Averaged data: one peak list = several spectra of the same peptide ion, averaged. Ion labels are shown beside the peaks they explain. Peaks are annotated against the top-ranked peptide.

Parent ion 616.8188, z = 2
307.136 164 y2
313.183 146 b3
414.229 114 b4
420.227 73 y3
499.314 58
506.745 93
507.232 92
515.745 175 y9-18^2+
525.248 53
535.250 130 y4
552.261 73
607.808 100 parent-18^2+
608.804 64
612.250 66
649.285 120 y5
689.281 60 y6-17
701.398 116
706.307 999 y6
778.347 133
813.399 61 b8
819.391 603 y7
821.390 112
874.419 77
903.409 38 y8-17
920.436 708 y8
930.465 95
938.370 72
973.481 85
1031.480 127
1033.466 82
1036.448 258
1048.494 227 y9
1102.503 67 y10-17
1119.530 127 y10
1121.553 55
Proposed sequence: LAQTLGNDLC(cam)K
Confidence: 99%
Elemental formula: C51H89N15O18S
Theoretical neutral mass: 1231.6231 Da

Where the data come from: Organism of origin: Zea mays. Spectra were acquired by CID fragmentation.